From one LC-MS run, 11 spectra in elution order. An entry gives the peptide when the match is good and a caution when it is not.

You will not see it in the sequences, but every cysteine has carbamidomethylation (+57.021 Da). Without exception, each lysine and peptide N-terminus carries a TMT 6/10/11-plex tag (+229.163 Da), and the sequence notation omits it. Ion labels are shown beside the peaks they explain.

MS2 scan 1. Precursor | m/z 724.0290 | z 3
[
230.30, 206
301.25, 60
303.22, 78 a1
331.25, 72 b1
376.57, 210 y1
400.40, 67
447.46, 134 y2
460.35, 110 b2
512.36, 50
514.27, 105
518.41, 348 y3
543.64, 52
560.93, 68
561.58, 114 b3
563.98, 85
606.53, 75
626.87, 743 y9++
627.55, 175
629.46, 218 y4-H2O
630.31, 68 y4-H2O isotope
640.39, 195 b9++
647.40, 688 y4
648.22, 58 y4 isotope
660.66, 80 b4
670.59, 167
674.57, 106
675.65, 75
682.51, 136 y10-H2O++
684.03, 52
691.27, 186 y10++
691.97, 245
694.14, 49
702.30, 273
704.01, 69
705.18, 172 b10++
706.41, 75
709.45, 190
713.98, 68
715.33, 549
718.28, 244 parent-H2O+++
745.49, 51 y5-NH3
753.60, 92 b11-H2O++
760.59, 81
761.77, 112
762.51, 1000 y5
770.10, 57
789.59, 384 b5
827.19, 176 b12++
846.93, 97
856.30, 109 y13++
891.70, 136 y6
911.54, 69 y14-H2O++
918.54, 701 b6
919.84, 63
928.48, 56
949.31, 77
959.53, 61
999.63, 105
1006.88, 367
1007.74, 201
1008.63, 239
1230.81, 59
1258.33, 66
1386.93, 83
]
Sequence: TETVEEPLEEDEAAK plus a sodium ion in place of a proton (+21.982 Da), site not determined
Estimated probability: 0.90
Runners-up: n/a

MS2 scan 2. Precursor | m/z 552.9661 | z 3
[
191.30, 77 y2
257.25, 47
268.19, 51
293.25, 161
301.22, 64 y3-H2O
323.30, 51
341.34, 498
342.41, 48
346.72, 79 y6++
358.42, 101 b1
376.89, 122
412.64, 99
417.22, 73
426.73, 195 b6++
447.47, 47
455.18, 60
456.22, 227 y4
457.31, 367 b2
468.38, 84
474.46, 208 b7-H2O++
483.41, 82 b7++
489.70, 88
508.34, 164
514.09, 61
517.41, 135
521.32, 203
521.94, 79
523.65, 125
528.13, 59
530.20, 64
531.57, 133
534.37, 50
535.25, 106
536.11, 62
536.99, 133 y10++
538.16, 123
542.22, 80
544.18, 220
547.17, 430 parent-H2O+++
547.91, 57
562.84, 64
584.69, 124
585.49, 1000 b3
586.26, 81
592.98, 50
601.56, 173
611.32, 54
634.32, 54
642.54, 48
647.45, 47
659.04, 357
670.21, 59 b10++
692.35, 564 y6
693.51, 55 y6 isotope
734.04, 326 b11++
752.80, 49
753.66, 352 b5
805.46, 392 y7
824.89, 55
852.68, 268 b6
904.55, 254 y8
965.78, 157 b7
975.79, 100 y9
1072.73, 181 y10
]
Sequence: QVQPAVLHVDQTA and a sodium ion in place of a proton (+21.982 Da), position not fixed by the fragments
Estimated probability: 0.90
Runners-up: n/a

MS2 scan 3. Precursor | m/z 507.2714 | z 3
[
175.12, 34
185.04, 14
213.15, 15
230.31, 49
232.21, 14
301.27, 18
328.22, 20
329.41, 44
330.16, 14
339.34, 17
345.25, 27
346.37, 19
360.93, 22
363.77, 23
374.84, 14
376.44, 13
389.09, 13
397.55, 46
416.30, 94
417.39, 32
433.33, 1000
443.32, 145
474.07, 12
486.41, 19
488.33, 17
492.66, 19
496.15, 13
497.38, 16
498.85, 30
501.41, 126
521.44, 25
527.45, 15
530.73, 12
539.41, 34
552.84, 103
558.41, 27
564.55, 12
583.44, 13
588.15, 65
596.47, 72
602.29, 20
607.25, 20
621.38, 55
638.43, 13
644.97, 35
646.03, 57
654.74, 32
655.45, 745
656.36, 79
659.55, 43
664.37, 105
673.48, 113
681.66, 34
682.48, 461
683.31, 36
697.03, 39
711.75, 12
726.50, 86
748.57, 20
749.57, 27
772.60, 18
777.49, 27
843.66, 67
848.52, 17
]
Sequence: unassigned

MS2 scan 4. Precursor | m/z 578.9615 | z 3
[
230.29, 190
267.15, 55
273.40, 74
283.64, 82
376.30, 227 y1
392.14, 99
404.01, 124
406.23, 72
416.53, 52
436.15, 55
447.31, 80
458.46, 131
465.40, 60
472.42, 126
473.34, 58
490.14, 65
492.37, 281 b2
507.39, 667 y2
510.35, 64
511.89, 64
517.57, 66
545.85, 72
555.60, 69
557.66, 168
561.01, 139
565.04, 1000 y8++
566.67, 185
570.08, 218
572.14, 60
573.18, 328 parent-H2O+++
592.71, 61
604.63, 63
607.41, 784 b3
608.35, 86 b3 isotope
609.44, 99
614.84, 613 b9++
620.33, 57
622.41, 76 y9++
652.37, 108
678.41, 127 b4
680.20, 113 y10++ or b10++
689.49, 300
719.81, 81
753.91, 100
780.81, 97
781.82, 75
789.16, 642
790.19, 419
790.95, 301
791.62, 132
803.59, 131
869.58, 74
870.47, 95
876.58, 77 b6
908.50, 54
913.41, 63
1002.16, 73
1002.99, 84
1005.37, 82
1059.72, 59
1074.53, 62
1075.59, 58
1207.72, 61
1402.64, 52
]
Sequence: FDDAVVQSDMK, carrying a sodium ion in place of a proton (+21.982 Da) at an undetermined site
Estimated probability: 0.90
Runners-up: n/a

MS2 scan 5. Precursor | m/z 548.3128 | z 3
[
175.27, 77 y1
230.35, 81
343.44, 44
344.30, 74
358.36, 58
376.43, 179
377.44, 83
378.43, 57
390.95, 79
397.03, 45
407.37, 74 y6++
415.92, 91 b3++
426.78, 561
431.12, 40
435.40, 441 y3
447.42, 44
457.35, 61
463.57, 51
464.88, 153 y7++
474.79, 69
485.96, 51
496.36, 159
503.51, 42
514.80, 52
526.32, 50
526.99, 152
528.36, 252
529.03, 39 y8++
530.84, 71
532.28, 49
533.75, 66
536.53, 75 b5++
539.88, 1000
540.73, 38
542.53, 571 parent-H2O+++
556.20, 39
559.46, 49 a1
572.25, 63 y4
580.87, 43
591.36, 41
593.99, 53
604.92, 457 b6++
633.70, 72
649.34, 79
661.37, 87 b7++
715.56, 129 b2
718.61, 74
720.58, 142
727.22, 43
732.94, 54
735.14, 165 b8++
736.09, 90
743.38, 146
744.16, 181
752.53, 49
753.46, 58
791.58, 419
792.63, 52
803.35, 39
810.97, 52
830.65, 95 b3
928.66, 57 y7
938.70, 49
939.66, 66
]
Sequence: KQDLQDLFR, carrying a sodium ion in place of a proton (+21.982 Da) at an undetermined site
Estimated probability: 0.90
Runners-up: n/a

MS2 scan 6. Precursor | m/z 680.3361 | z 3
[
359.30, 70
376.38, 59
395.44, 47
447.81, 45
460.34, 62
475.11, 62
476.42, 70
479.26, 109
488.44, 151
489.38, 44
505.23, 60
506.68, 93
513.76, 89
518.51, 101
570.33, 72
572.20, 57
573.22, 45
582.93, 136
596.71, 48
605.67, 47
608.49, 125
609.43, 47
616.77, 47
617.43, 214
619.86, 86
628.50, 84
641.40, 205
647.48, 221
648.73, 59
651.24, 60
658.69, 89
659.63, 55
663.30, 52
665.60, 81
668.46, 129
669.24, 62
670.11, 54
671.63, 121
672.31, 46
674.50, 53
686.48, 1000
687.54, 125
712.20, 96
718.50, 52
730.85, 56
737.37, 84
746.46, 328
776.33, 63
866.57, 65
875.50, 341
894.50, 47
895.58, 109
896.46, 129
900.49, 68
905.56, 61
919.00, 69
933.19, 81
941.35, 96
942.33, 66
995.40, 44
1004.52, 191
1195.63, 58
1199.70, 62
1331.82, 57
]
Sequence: no reliable match

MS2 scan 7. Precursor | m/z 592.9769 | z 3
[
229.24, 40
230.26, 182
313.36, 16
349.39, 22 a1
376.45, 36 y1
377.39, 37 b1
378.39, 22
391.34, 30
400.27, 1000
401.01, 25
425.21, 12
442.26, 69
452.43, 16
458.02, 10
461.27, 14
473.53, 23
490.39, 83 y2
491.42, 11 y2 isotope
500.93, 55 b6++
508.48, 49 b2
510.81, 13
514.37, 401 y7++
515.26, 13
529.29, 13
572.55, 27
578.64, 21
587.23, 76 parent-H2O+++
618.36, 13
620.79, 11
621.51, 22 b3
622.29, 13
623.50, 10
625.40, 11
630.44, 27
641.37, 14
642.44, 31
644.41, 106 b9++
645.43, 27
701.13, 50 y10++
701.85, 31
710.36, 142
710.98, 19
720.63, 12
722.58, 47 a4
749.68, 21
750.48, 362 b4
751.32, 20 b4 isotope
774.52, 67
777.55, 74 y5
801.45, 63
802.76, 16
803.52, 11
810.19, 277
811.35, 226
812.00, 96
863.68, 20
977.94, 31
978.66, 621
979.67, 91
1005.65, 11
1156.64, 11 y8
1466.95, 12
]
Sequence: FMIELDGTENK, carrying a sodium ion in place of a proton (+21.982 Da) at an undetermined site
Estimated probability: 0.90
Runners-up: n/a

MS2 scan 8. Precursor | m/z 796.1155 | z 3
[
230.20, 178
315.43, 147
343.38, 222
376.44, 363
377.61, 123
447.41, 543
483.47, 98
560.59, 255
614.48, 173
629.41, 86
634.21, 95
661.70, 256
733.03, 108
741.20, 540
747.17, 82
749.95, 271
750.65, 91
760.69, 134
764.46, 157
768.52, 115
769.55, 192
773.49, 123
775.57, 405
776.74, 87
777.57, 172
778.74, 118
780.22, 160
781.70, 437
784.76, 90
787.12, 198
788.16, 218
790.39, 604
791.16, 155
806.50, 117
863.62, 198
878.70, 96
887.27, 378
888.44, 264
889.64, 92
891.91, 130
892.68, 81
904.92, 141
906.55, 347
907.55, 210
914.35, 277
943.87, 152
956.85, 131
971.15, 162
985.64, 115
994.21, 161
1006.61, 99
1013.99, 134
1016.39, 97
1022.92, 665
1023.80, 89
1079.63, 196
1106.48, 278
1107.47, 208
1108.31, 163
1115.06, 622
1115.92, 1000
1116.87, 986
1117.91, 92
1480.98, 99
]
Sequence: none found

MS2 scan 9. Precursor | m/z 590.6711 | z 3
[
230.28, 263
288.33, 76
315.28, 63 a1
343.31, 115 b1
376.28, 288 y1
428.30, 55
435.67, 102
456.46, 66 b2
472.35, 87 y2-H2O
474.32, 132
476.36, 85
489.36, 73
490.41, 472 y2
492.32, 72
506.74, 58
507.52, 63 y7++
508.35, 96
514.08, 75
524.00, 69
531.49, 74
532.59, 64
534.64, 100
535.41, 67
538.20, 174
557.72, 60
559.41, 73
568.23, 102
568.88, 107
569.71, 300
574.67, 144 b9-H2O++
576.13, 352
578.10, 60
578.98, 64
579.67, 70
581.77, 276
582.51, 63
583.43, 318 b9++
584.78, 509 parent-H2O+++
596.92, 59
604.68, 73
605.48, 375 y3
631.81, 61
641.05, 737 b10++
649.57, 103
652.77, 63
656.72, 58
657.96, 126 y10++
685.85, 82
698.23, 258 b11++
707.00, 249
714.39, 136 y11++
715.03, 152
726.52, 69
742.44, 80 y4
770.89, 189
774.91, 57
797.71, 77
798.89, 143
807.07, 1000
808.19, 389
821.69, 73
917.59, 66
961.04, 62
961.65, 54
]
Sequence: LISLTSALDDNK, carrying a sodium ion in place of a proton (+21.982 Da) at an undetermined site
Estimated probability: 0.90
Runners-up: n/a

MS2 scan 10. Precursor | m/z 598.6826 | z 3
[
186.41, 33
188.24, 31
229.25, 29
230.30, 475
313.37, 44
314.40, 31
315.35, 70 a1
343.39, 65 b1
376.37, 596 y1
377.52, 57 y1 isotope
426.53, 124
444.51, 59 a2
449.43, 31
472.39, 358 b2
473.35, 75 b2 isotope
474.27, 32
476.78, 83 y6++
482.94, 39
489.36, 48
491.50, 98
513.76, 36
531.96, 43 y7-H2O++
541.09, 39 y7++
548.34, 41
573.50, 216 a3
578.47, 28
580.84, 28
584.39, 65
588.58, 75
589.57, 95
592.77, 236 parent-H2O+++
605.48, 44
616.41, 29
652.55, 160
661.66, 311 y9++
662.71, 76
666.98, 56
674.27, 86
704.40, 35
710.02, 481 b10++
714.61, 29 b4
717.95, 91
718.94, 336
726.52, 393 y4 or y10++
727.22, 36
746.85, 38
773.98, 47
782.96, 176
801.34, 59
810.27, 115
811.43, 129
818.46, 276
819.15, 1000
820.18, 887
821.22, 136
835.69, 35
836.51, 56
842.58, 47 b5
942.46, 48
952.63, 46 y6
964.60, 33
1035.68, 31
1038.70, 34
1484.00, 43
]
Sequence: IEELQLIVNDK with a sodium ion in place of a proton (+21.982 Da); the site is not settled
Estimated probability: 0.75
Runners-up: n/a

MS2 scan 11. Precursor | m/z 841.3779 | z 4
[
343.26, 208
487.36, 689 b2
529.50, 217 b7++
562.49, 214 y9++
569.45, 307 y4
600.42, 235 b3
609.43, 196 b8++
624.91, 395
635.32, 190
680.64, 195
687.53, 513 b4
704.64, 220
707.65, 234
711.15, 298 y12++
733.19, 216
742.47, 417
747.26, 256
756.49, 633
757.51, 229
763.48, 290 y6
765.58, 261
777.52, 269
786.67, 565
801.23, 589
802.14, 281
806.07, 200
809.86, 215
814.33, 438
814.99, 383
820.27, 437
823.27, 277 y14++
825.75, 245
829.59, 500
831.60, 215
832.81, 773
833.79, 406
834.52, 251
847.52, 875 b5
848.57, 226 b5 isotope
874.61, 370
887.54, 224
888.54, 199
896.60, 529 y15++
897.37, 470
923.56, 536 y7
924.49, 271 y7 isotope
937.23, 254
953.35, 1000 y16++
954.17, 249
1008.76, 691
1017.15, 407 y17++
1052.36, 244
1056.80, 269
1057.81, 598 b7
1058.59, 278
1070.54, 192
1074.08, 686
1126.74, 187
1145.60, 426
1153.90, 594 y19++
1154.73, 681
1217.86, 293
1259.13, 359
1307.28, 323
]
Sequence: QELSCPLCLQLFDAPVTAECGHSFCR + a potassium ion in place of a proton (+37.956 Da) (site open)
Estimated probability: 0.90
Runners-up: n/a

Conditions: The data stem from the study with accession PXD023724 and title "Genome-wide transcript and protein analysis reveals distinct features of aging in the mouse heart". Sample organism: Mus musculus. Sample conditions: strain: Diversity Outbred; material: heart; mixed in run: 10 mice of ages 6, 12 and 18 months, both sexes. The proteins were cleaved with trypsin. Precursors were fragmented using CID; instrument: Orbitrap Fusion. Fragment masses are of low resolution, good to about 0.5 m/z.